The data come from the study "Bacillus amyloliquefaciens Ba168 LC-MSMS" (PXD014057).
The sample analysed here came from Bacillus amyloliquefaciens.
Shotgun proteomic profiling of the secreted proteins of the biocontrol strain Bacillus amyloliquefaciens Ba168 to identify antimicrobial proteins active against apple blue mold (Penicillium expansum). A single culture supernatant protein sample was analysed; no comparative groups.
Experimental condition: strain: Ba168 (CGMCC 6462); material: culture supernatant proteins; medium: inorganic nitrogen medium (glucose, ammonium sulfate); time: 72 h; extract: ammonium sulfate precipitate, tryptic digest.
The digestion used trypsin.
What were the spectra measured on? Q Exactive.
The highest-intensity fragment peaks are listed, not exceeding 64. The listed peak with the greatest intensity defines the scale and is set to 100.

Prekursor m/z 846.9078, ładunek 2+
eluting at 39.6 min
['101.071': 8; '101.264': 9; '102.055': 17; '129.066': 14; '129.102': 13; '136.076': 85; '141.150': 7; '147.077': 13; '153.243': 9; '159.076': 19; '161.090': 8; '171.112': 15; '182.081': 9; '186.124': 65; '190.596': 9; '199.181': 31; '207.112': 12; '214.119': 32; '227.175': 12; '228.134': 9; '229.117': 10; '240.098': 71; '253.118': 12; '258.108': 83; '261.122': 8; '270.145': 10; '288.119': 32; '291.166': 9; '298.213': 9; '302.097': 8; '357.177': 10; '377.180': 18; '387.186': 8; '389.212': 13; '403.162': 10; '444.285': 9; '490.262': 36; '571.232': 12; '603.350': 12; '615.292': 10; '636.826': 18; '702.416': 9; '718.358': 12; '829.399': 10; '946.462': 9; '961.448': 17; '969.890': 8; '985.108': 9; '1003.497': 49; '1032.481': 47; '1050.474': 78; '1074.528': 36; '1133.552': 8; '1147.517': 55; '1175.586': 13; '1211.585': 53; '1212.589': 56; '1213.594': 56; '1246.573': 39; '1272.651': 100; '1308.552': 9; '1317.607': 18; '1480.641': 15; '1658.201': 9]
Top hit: EQYPTAGEDVITNQK, probability 99%
Modifications: none
Elemental formula: C72H113N19O28
Calculated mass: 1691.8002 Da
Mass error: +0.5 ppm
Intensity explained: 41%
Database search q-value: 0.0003
Protein match: serine-type D-Ala-D-Ala carboxypeptidase (pbpB, A0AAP3YG79)
Position in protein: 634-648
Ion assignments: 101.071 (imm(Q)) | 102.055 (a1) | 129.102 (y1-H2O) | 136.076 (imm(Y)) | 240.098 (b2-H2O) | 258.108 (b2) | 270.145 (internal-PTA) | 302.097 (internal-GED) | 389.212 (y3) | 403.162 (b3-H2O) | 490.262 (y4) | 571.232 (internal-PTAGED) | 603.350 (y5) | 636.826 (y12^2) | 702.416 (y6) | 718.358 (y13^2) | 1003.497 (y9) | 1074.528 (y10) | 1175.586 (y11) | 1272.651 (y12)